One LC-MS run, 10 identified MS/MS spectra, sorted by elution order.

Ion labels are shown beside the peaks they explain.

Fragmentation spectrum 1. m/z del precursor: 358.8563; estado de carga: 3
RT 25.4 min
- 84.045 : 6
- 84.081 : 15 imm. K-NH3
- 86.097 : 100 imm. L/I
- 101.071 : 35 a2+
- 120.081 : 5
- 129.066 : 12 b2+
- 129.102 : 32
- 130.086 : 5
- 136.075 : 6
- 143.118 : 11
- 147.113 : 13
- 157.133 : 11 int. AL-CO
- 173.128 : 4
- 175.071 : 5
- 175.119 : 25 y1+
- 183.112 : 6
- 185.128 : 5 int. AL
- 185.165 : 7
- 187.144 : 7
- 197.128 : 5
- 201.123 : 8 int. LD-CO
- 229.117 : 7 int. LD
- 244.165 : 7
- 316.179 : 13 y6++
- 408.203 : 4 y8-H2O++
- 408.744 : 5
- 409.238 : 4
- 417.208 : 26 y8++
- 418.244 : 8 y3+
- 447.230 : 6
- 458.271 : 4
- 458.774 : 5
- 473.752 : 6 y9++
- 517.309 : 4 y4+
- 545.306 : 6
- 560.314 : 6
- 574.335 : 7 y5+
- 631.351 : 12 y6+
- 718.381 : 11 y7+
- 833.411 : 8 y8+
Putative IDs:
#1 GALDSGGVKDR | 99%
Intensity explained: 67%

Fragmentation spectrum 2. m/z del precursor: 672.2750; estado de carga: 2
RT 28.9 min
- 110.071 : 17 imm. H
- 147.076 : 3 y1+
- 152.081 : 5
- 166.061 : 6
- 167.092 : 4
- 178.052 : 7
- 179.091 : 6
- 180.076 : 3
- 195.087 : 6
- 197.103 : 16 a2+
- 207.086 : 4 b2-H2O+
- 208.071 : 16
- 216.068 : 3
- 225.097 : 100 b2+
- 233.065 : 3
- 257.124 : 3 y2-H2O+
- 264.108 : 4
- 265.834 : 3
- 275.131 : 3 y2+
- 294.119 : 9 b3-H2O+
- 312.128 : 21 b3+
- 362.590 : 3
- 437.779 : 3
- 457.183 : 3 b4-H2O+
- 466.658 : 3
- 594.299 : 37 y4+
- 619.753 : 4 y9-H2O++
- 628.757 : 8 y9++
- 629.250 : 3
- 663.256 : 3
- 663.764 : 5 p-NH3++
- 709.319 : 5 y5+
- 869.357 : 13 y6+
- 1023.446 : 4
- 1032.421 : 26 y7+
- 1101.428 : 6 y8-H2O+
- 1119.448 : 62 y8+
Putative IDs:
#1 SHSYC(+57.02)DYRQQ | 99%
Intensity explained: 80%

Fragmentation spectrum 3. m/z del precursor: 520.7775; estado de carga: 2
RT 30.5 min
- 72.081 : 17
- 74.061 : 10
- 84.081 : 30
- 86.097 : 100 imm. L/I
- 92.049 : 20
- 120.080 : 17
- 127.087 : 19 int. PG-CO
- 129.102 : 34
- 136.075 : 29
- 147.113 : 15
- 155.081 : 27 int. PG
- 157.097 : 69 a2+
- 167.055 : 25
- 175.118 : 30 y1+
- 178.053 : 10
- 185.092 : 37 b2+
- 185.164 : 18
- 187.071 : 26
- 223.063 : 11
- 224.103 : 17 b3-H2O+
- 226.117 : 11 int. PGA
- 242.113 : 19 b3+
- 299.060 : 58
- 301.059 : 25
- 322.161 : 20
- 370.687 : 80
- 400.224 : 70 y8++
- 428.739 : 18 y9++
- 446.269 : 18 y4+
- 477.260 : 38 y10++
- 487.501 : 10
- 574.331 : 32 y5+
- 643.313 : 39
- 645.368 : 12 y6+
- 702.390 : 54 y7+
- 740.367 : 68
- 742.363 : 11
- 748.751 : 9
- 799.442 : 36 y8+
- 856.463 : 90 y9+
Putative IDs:
#1 SPGPGAQSALR | 99%
Intensity explained: 55%

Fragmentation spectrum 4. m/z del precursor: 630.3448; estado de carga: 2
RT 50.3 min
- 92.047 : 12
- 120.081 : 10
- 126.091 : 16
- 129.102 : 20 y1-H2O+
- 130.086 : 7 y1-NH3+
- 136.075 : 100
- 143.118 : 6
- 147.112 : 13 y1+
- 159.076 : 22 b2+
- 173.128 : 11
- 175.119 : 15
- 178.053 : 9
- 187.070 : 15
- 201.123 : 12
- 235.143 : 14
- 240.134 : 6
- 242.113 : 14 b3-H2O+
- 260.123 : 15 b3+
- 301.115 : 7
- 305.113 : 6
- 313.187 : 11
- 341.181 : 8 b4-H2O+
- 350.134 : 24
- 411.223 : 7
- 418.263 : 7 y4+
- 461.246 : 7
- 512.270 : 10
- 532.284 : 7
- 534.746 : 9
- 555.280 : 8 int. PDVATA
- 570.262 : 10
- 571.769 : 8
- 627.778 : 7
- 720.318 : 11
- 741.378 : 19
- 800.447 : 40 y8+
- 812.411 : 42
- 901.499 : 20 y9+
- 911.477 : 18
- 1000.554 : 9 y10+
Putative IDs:
#1 TGTVTPDVATAVK | 99%
Intensity explained: 30%
Likely co-fragmented peptide: DAYVAGTATYTK, 2+, precursor 630.81. Ions: 187.070 [b2+]; 350.134 [b3+]; 411.223 [y3+]; 512.270 [y4+]; 741.378 [y7+]; 812.411 [y8+]; 911.477 [y9+]

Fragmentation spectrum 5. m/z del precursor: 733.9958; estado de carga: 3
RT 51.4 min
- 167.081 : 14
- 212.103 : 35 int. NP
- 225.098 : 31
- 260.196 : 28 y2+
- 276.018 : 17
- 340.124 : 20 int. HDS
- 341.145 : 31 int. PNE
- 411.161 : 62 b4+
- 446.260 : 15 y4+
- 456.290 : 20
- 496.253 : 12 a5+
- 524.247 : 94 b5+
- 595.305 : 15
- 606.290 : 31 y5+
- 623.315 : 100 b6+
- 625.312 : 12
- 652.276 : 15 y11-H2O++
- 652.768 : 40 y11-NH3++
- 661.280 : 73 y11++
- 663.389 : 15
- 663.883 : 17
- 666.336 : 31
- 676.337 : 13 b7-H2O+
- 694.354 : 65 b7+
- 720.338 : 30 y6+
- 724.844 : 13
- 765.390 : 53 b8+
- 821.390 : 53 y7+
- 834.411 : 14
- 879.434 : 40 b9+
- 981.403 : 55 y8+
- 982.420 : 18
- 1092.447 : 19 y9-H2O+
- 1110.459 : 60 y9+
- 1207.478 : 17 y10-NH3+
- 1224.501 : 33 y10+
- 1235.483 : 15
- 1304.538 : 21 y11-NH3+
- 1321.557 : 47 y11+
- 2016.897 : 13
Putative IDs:
#1 AHDSLVAANPNEC(+57.02)TNC(+57.02)GELK | 99%
Intensity explained: 81%

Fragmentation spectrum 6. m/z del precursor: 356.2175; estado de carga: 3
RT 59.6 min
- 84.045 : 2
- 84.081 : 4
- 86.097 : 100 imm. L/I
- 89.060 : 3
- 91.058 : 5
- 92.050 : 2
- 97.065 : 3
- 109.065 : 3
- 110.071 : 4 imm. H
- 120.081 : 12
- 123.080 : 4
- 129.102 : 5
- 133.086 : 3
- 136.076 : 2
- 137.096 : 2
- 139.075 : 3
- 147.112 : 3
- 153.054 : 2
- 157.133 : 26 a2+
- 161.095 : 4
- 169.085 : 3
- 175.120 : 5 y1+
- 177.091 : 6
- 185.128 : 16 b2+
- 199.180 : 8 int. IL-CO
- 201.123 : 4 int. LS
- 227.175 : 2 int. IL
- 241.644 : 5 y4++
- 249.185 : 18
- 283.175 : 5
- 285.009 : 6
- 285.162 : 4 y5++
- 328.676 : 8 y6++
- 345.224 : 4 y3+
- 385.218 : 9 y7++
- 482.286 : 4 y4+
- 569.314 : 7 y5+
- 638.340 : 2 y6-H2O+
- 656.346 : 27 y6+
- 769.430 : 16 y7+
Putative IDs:
#1 IAILSSHGLR | 99%
Intensity explained: 71%

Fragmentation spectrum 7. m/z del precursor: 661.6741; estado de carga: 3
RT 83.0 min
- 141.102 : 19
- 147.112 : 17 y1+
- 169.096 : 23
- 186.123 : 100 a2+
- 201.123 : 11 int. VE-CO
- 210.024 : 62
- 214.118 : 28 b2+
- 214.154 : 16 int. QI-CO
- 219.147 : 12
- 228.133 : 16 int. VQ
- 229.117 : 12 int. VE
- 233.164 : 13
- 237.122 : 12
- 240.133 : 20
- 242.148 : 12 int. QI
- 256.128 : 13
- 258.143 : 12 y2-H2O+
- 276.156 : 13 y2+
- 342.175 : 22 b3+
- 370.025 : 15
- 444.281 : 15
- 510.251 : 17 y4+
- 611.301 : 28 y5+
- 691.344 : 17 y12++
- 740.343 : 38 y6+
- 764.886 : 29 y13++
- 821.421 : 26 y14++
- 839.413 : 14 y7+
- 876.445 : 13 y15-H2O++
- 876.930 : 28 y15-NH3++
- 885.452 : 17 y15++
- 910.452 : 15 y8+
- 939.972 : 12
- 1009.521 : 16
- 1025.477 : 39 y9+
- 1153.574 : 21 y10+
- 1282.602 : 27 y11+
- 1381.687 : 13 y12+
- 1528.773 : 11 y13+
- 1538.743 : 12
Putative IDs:
#1 NVQIFVEKDAVETSFEK | 99%
Intensity explained: 72%

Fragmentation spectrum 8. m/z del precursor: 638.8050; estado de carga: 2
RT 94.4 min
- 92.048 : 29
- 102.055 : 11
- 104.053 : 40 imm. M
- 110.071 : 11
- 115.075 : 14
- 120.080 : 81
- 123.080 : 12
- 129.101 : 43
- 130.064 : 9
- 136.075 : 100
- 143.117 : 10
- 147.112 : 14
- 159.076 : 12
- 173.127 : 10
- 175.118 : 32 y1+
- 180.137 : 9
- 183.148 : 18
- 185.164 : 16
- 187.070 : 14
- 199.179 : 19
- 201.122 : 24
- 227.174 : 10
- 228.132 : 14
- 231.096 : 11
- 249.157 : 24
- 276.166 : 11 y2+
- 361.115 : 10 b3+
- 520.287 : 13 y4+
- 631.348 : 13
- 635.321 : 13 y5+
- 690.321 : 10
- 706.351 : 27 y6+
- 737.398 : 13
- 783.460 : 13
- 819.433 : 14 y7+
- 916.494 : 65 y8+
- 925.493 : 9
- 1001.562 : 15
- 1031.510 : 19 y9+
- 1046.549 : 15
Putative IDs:
#1 MNDPIADMLTR | 99%
Intensity explained: 29%

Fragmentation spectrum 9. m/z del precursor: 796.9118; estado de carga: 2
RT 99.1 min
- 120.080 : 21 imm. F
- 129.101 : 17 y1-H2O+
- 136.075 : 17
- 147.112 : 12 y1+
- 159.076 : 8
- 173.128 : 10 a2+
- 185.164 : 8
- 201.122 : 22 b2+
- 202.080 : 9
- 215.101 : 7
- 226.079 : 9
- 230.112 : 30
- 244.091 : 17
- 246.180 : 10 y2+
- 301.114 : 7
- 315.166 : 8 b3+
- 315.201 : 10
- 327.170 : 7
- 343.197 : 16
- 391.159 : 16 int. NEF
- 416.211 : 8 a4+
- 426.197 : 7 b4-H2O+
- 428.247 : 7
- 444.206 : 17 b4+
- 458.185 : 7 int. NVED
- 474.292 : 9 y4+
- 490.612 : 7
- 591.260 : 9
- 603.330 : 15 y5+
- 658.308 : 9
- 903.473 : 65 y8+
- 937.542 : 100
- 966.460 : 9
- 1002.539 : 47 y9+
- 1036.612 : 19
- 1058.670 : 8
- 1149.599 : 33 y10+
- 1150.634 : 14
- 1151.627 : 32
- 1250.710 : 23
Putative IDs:
#1 LSNEFVSNVEDIVK | 99%
Intensity explained: 46%
Likely co-fragmented peptide: TGAIVDVPVGPELLGR, 2+, precursor 796.95. Ions: 159.076 [b2+]; 230.112 [b3+]; 343.197 [b4+]; 937.542 [y9+]; 1036.612 [y10+]; 1250.710 [y12+]

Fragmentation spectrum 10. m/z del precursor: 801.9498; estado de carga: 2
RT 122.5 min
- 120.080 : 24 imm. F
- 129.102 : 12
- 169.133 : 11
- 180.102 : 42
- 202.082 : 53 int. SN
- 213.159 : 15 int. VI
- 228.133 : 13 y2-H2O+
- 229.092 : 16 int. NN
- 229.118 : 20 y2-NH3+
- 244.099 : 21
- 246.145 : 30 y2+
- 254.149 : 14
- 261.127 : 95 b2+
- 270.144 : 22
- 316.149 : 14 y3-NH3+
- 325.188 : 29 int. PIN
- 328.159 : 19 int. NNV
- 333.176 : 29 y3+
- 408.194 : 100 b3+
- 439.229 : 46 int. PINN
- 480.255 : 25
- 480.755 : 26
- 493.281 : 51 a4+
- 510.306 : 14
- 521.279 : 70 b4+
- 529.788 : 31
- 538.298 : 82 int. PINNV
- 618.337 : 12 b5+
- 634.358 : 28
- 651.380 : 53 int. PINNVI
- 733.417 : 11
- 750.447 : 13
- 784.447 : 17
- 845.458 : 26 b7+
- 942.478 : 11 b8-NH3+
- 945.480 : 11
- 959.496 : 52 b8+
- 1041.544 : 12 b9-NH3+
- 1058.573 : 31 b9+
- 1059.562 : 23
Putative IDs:
#1 LM(+15.99)FIPINNVIVSNL | 99%
Intensity explained: 74%

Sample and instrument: Metaproteomics of free-living bacterioplankton (0.2–3 µm) during a North Sea spring phytoplankton bloom, sampled at 7 am and 9 pm on three consecutive days to resolve semi-diurnal changes, plus single morning samples six days before and four days after to capture longer-term changes. Each filter was analysed in replicate by gel fractionation LC-MS/MS. The sample: organism: bacterioplankton community (unclassified bacteria); material: seawater, 0.2-3 µm filter fraction (free-living bacteria); setting: coastal North Sea, 1 m depth, spring phytoplankton bloom; time: sampling day 7; time of day: 9 pm (late); fraction: gel slice 19. Proteins were subjected to digestion with trypsin. MS instrument: Q Exactive | fragmentation: HCD.